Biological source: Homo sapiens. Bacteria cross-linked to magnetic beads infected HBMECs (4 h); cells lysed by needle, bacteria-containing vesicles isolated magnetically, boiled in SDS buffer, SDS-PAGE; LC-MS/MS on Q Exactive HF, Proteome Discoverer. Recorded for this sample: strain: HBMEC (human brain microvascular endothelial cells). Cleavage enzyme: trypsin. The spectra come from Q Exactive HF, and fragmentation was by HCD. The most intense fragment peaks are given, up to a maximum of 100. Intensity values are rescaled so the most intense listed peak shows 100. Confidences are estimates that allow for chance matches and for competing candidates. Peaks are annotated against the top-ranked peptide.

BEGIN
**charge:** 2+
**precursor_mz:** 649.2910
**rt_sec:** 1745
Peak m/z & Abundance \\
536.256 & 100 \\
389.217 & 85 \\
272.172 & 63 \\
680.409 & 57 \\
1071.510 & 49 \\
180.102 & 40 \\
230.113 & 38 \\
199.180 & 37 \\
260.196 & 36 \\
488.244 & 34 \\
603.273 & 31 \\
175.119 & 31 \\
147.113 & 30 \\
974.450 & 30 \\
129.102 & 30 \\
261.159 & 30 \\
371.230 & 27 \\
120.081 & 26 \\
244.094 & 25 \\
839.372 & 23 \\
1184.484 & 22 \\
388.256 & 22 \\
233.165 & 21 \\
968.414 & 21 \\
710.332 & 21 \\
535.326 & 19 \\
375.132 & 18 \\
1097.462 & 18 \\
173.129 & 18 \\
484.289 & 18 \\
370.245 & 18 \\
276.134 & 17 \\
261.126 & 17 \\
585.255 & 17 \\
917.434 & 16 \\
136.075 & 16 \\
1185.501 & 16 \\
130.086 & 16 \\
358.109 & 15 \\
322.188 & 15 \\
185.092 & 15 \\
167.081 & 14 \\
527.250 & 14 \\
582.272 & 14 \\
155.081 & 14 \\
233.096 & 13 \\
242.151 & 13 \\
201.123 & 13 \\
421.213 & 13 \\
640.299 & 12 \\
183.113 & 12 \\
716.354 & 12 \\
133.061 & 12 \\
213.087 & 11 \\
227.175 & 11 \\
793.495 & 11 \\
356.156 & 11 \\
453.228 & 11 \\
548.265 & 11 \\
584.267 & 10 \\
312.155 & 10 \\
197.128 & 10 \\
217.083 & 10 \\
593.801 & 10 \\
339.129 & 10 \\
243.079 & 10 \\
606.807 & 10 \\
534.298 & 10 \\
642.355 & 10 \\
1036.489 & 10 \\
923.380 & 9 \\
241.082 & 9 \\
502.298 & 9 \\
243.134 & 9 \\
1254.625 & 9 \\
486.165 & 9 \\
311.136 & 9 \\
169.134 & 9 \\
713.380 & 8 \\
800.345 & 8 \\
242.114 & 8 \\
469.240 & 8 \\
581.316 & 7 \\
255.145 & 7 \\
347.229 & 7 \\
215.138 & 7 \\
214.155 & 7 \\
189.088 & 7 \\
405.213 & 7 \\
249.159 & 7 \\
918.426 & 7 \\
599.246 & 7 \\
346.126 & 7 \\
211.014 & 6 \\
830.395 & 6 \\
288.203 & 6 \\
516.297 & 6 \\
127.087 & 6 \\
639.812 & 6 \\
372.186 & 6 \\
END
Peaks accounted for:
175.119  y1
120.081  imm F
839.372  y6
1184.484  y9
968.414  y7
710.332  y5
1097.462  y8
173.129  a2
322.188  y2
582.272  y4
201.123  b2
183.113  b2-H2O
453.228  y3
312.155  b3-H2O
Candidates: {"LSEEEQEMFR": "90%"}
Molecular formula: C54H84N14O21S | Precursor mass error: +1.4 ppm | Share of listed intensity explained: 15% | Backbone bonds with an ion: 9 of 9 | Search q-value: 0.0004 | Protein's organism: Homo sapiens | Specificity: one end was not made by the enzyme | Order not shown by the fragments: none